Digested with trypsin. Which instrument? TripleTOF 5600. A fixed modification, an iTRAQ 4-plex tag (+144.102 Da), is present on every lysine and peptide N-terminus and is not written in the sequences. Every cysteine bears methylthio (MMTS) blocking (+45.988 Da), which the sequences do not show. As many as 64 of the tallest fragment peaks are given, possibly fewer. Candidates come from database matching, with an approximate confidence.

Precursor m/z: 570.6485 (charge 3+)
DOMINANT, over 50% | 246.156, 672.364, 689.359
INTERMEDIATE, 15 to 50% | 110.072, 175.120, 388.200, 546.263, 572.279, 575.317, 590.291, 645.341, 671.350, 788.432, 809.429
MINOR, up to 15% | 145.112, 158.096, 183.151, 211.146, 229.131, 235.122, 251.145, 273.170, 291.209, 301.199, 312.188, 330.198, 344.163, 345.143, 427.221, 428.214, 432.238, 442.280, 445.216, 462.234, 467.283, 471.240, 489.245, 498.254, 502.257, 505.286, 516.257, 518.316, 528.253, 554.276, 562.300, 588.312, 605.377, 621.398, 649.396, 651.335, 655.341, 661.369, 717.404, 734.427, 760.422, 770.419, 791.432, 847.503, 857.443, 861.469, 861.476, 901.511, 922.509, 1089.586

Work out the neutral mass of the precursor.
1708.924 Da, where the mass equals 3 times (m/z − 1.00728).

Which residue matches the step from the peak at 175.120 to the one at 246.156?
The gap is 71.036, which matches alanine (A), residue mass 71.037.

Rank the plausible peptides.
QDTTVVIHPLTDAR
Probability correct: 99%

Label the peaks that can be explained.
175.120 y1, 246.156 y2, 462.234 y4, 575.317 y5, 672.364 y6, 809.429 y7, 922.509 y8, 273.170 b1, 388.200 b2, 489.245 b3, 590.291 b4, 689.359 b5, 788.432 b6, 901.511 b7, 229.131 y2-NH3, 344.163 y3-NH3, 655.341 y6-NH3, 471.240 b3-H2O, 572.279 b4-H2O, 671.350 b5-H2O, 770.419 b6-H2O, 562.300 a4, 661.369 a5, 183.151 int PL-CO, 211.146 int PL, 235.122 int HP, 427.221 int PLTD, 498.254 int PLTDA, 110.072 Imm-H, 145.112 intact tag

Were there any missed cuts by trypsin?
None were missed.